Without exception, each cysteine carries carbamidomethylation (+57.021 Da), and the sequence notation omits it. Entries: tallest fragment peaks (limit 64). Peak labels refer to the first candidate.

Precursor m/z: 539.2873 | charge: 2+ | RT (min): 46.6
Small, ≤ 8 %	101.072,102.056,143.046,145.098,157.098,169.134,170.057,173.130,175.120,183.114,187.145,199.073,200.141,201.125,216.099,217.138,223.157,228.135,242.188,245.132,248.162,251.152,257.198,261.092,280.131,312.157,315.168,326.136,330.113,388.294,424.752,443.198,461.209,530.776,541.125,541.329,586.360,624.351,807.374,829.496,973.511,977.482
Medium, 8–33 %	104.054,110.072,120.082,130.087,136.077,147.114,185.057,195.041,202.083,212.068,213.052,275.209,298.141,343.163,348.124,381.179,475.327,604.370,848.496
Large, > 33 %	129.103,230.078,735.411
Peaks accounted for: y1 +K 147.11; y2 +K 275.21; y3 +I 388.29; y4 +S 475.33; y5 +E 604.37; y6 +M 735.41; y7 +L 848.50; y7++ 424.75; b2 +DN 230.08; b3 +L 343.16; y1-H2O 129.10; y1-NH3 130.09; y2-H2O 257.20; y5-H2O 586.36; b2-H2O 212.07; b2-NH3 213.05; b3-NH3 326.14; a2 202.08; a3 315.17; parent-NH3++ 530.78; int. SI-CO 173.13; int. SI-H2O 183.11; int. NL-CO 200.14; int. SI 201.13; int. LM-CO 217.14; int. NL 228.14; int. IK 242.19; int. LM 245.13; int. ME 261.09; int. MES-H2O 330.11; int. MES 348.12; int. LMES 461.21; E immonium 102.06; M immonium 104.05
Suggested sequence: DNLMESIKK (99%)
Molecular formula: C45H80N12O16S
Theoretical neutral mass: 1076.5536 Da
Error: +6.0 ppm
Intensity explained: 72%
Taxon: Candida albicans

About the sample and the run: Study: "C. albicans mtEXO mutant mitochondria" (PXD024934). Species sampled: Candida albicans. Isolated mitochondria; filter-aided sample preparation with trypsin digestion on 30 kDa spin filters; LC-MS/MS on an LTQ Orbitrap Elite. Recorded for this sample: material: isolated mitochondria; extract: FASP trypsin digest. enzyme=trypsin. The spectra come from LTQ Orbitrap Elite, and fragmentation was by HCD.